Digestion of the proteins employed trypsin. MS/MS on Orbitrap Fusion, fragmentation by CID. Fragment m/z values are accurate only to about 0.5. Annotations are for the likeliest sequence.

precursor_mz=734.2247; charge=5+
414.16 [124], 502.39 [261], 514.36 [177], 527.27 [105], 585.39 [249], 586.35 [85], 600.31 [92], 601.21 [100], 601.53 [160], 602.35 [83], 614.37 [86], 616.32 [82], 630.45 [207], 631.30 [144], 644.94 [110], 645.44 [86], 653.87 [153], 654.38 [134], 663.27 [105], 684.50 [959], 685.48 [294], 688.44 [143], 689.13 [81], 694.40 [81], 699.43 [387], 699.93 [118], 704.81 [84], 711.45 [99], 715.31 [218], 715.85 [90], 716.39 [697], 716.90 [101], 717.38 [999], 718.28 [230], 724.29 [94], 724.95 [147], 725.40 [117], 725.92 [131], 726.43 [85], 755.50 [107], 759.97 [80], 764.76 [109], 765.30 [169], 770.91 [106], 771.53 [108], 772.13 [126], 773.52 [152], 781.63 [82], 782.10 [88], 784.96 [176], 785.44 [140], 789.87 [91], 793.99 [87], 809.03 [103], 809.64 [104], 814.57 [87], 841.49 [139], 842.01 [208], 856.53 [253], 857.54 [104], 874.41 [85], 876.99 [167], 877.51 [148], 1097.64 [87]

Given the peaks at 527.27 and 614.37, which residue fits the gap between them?
Difference 87.10, in line with serine (S) (residue mass 87.03).

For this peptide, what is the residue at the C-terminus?
The residue is arginine (R).

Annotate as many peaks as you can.
y4 514.36, y5 585.39, y6 684.50, y7 755.50, y8 856.53, b4 414.16, b5 527.27, b6 614.37, b8 874.41, b10^2+ 711.45, y5 isotope 586.35, y6 isotope 685.48, y8 isotope 857.54

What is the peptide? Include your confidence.
[+42.0106]-GDQALSFLK[+304.2054]DFLAGGIAAAVSK[+304.2054]TAVAPIER
Probability: 0.99
Other contenders: -

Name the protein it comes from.
ADP/ATP translocase 1 (Slc25a4, P48962), residues 2 to 31.

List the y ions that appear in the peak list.
y4, y5, y6, y7 and y8.

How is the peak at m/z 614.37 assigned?
Ion b6 is the peak at m/z 614.37: the first 6 residues (GDQALS), charge 1+.

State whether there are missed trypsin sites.
2 missed, following K9 and K22.